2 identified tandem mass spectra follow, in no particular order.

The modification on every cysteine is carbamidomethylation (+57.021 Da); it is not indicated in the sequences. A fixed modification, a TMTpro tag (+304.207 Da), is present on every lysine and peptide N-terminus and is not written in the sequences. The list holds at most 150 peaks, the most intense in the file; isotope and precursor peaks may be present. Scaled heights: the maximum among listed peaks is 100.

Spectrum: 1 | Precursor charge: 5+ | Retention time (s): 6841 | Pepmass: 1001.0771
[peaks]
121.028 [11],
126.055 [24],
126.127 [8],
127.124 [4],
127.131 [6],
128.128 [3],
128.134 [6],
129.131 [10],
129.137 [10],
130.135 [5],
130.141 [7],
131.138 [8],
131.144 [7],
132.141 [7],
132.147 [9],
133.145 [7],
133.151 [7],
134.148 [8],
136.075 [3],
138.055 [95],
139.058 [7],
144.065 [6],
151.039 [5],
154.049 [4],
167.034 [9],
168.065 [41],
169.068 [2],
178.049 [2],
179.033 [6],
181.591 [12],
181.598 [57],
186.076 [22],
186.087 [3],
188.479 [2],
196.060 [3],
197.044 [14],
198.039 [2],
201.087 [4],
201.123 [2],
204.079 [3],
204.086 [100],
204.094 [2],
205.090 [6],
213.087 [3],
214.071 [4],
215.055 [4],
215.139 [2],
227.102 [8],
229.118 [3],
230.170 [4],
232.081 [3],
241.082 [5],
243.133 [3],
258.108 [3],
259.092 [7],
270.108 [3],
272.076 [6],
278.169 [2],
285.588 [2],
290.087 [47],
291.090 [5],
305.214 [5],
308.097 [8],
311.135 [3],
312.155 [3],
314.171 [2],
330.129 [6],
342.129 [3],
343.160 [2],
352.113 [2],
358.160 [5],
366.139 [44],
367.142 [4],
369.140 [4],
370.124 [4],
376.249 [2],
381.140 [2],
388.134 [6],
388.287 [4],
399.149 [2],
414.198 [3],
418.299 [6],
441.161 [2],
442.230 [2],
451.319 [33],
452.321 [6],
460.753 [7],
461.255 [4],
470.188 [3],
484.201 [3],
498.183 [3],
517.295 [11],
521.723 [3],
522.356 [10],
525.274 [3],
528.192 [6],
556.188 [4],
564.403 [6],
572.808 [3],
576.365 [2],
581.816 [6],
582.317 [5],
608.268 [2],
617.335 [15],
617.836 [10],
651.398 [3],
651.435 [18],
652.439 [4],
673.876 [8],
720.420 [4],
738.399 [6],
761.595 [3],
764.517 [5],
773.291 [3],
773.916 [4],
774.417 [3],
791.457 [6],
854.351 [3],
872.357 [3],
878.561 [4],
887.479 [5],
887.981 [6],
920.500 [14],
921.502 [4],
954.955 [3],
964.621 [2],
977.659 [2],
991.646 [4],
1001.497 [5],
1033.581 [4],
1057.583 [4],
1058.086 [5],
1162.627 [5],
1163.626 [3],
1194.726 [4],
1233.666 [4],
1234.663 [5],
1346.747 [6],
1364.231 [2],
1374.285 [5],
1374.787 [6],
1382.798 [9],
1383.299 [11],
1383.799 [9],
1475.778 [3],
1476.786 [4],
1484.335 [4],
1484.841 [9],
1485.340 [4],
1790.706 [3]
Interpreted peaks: y1 451.319, y2 564.403, y3 651.435, y4 764.517, y5 878.561, y6 991.646, b1 418.299, b5 720.420, b6 791.457, b7 920.500, b8 1033.581, b9 1162.627, b10 1233.666, b11 1346.747, b12 1475.778, oxonium HexNAc fragment 138.055, oxonium HexNAc fragment 144.065, oxonium HexNAc-2H2O 168.065, oxonium HexNAc-H2O 186.076, oxonium HexNAc 204.086, oxonium NeuGc-H2O 290.087, oxonium NeuGc 308.097, oxonium HexHexNAc 366.139, oxonium Hex2HexNAc 528.192, Y2+++ 1057.583, Y0++ 1382.798, Y1++ 1484.335, internal AE 201.087, internal LS 201.123, internal EL-CO 215.139, internal EL 243.133, internal GAE 258.108, internal AEL 314.171, internal LEAQ 442.230, cleaved tag 305.214, reporter ion 126.127, reporter ion 127.124, reporter ion 127.131, reporter ion 128.128, reporter ion 128.134, reporter ion 129.131, reporter ion 129.137, reporter ion 130.135, reporter ion 130.141, reporter ion 131.138, reporter ion 131.144, reporter ion 132.141, reporter ion 132.147, reporter ion 133.145, reporter ion 133.151, reporter ion 134.148, oxonium HexNAc fragment 13C 139.058, oxonium HexNAc-2H2O 13C 169.068, oxonium HexNAc 13C 205.090, oxonium NeuGc-H2O 13C 291.090, oxonium HexHexNAc 13C 367.142, y1 13C 452.321, y3 13C 652.439, b7 13C 921.502, b9 13C 1163.626, b10 13C 1234.663, Y0++ 13C 1383.299, Y0++ 13C2 1383.799, b12 13C 1476.786, Y1++ 13C 1484.841, Y1++ 13C2 1485.340
Assignment: ISASGAELEALEAQVLN[+2236.7623]LSLK, probability 0.90
Theoretical neutral mass: 5000.3502 Da
Precursor mass error: -0.2 ppm

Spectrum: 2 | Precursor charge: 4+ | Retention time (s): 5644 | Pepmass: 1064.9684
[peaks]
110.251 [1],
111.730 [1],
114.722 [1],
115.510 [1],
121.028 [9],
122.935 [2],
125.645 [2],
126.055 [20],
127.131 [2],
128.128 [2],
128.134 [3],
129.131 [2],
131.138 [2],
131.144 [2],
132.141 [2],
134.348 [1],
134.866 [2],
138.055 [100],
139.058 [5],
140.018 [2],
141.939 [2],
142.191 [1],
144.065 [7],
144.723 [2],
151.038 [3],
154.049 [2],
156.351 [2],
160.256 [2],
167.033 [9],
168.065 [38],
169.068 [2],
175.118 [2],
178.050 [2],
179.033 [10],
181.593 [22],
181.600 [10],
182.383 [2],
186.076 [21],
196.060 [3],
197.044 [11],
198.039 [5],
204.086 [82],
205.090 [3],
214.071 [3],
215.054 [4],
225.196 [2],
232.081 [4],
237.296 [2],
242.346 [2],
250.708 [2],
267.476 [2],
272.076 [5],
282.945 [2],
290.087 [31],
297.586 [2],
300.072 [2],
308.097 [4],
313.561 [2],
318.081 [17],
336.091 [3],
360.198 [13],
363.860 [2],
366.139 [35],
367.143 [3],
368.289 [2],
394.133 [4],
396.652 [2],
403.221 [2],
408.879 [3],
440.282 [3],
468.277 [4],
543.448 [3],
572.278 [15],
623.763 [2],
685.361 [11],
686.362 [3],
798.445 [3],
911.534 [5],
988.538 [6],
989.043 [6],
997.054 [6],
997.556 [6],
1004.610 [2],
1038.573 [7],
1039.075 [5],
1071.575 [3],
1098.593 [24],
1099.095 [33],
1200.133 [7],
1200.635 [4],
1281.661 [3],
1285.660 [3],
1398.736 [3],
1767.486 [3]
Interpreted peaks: y1 175.118, y3 360.198, y5 572.278, y6 685.361, y7 798.445, y8 911.534, b1 468.277, a1 440.282, oxonium HexNAc fragment 138.055, oxonium HexNAc fragment 144.065, oxonium HexNAc-2H2O 168.065, oxonium HexNAc-H2O 186.076, oxonium HexNAc 204.086, oxonium NeuGc-H2O 290.087, oxonium NeuGc 308.097, oxonium HexHexNAc 366.139, Y0++ 997.054, Y1++ 1098.593, Y2++ 1200.133, reporter ion 127.131, reporter ion 128.128, reporter ion 128.134, reporter ion 129.131, reporter ion 131.138, reporter ion 131.144, reporter ion 132.141, oxonium HexNAc fragment 13C 139.058, oxonium HexNAc-2H2O 13C 169.068, oxonium HexNAc 13C 205.090, oxonium HexHexNAc 13C 367.143, y6 13C 686.362, Y0++ 13C 997.556, Y1++ 13C 1099.095, Y2++ 13C 1200.635
Assignment: YTGNASALLILPDQGR plus an N-glycan near 2262 Da; its composition is open, taking the precursor as the M+2 isotope peak, probability 0.90

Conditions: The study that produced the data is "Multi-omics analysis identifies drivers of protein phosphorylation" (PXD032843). The sample analysed here came from Mus musculus. Sample conditions: strain: Collaborative Cross strains (mixed in multiplex); material: heart; treatment: fasted 6 hours; extract: Fe-NTA phosphopeptide enrichment; multiplexed samples: male and female mice of 58 Collaborative Cross strains plus pooled reference. Enzyme: trypsin. Note that fragmentation was by HCD.